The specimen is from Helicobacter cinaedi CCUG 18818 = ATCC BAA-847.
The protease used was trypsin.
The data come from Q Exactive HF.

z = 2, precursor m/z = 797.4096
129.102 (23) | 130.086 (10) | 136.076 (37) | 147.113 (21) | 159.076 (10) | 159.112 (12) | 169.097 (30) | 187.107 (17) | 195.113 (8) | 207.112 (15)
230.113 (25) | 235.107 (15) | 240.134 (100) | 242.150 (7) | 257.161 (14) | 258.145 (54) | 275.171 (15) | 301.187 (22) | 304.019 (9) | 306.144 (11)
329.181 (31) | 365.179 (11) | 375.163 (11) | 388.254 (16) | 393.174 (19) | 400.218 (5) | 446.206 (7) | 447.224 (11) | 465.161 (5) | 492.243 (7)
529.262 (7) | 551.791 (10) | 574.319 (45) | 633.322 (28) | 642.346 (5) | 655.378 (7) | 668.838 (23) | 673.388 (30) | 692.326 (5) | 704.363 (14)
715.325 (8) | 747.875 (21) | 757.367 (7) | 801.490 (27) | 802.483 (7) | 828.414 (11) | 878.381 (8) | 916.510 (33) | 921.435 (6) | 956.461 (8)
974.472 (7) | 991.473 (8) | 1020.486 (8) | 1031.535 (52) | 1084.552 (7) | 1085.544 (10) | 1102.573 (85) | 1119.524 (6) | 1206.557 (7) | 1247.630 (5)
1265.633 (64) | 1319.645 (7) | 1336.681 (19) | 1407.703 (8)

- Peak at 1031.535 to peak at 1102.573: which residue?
  That is a gap of 71.038, so it matches alanine (A) (residue mass 71.037).

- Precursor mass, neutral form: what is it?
  1592.805 Da, from (m/z − 1.00728) × 2.

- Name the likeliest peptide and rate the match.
  VSAAYADDKVGELQK (prob. 0.99)

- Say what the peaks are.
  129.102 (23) y1-H2O | 130.086 (10) y1-NH3 | 136.076 (37) Y immonium | 147.113 (21) y1 | 159.076 (10) int SA | 159.112 (12) a2 | 169.097 (30) b2-H2O | 187.107 (17) b2 | 195.113 (8) ? | 207.112 (15) int AY-CO
230.113 (25) int SAA | 235.107 (15) int AY | 240.134 (100) b3-H2O | 242.150 (7) int LQ | 257.161 (14) y2-H2O | 258.145 (54) b3 | 275.171 (15) y2 | 301.187 (22) a4 | 304.019 (9) ? | 306.144 (11) int AAY
329.181 (31) b4 | 365.179 (11) ? | 375.163 (11) ? | 388.254 (16) y3 | 393.174 (19) int SAAY | 400.218 (5) int DKVG | 446.206 (7) ? | 447.224 (11) ? | 465.161 (5) int YADD | 492.243 (7) b5
529.262 (7) ? | 551.791 (10) y10 2+ | 574.319 (45) y5 | 633.322 (28) y11 2+ | 642.346 (5) ? | 655.378 (7) y6-H2O | 668.838 (23) y12 2+ | 673.388 (30) y6 | 692.326 (5) ? | 704.363 (14) y13 2+
715.325 (8) ? | 747.875 (21) y14 2+ | 757.367 (7) ? | 801.490 (27) ? | 802.483 (7) ? | 828.414 (11) ? | 878.381 (8) ? | 916.510 (33) y8 | 921.435 (6) b9 | 956.461 (8) ?
974.472 (7) ? | 991.473 (8) ? | 1020.486 (8) ? | 1031.535 (52) y9 | 1084.552 (7) y10-H2O | 1085.544 (10) y10-NH3 | 1102.573 (85) y10 | 1119.524 (6) ? | 1206.557 (7) b12 | 1247.630 (5) y11-H2O
1265.633 (64) y11 | 1319.645 (7) b13 | 1336.681 (19) y12 | 1407.703 (8) y13

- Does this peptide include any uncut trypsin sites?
  missed=1; after K9.

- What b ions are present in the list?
  b2, b3, b4, b5, b9, b12 and b13.

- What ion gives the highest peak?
  Peak at m/z 240.134, assigned b3-H2O: the first 3 residues (VSA), charge 1+ after loss of water.